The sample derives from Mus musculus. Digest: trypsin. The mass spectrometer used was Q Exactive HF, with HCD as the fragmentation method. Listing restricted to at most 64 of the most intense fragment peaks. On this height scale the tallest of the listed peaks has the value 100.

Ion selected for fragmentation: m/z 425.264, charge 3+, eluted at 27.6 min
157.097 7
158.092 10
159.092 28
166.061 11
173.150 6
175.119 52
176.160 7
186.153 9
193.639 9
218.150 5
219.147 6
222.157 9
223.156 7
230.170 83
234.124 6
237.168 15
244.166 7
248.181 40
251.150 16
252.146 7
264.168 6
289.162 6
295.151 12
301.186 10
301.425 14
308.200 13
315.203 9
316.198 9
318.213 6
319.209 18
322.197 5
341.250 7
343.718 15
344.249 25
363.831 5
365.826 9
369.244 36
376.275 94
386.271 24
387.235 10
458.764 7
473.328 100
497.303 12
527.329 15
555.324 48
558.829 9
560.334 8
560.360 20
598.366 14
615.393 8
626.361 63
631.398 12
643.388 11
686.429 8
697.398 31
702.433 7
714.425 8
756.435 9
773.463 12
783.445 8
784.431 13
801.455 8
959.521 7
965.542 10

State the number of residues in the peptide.
7 residues in total.

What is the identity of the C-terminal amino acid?
K (lysine).

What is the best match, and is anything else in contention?
(tmt)-RWAASPK(tmt) - firm

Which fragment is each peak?
376.275 [y1+]; 473.328 [y2+]; 237.168 [y2++]; 560.360 [y3+]; 631.398 [y4+]; 702.433 [y5+]; 386.271 [b1+]; 193.639 [b1++]; 643.388 [b3+]; 322.197 [b3++]; 714.425 [b4+]; 801.455 [b5+]; 555.324 [b2-NH3+]; 626.361 [b3-NH3+]; 697.398 [b4-NH3+]; 783.445 [b5-H2O+]; 784.431 [b5-NH3+]; 615.393 [a3+]; 686.429 [a4+]; 773.463 [a5+]; 159.092 [immonium W]; 230.170 [whole tag]

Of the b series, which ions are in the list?
b1, b3, b4 and b5.

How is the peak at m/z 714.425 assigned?
m/z 714.425, ion b4+, the first 4 residues (RWAA), charge 1+.

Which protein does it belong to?
Talin-1 (Tln1, P26039), residues 358 to 364 (other genes whose proteins hold it: 1).

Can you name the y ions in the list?
y1, y2, y3, y4 and y5.